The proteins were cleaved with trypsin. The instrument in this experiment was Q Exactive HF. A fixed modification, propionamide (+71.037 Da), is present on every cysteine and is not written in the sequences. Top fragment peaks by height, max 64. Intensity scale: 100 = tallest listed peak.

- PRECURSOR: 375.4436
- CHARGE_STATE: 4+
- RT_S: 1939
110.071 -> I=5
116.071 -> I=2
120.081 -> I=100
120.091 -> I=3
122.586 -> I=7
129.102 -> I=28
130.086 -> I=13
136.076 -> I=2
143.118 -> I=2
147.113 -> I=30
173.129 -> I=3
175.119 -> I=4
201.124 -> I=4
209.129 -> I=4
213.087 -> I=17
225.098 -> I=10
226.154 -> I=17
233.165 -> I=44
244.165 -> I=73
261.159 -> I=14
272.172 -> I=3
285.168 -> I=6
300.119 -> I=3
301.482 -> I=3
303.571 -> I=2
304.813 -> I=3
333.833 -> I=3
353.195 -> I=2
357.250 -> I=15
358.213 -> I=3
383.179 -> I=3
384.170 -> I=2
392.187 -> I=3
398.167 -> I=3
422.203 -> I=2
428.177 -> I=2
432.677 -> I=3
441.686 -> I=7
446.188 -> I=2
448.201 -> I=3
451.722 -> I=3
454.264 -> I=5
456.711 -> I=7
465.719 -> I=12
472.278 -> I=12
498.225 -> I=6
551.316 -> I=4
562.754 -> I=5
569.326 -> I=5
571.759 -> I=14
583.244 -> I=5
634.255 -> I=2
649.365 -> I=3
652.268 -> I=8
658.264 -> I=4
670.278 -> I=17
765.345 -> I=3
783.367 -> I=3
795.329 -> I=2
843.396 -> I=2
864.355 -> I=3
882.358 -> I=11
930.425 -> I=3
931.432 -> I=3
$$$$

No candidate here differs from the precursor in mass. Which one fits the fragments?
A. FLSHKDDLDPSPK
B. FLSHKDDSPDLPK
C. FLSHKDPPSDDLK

FLSHKDDSPDLPK, candidate B. Matches (b and y ions) = 6 for A, 13 for B and 2 for C.

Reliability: very strong
Ion assignments: 110.071 is immonium H; 120.081 is immonium F; 122.586 is y2(2+); 129.102 is y1-H2O; 130.086 is y1-NH3; 147.113 is y1; 173.129 is int LS-CO; 201.124 is int LS; 213.087 is int PD; 225.098 is int SH; 226.154 is y2-H2O; 233.165 is a2; 244.165 is y2; 261.159 is b2; 285.168 is y5(2+); 300.119 is int DSP; 353.195 is int SHK; 357.250 is y3; 422.203 is b7(2+); 446.188 is int KDDS; 454.264 is y4-H2O; 456.711 is b8-H2O(2+); 465.719 is b8(2+); 472.278 is y4; 551.316 is y5-H2O; 562.754 is b10-H2O(2+); 569.326 is y5; 571.759 is b10(2+); 843.396 is b7; 930.425 is b8; 931.432 is b8 13C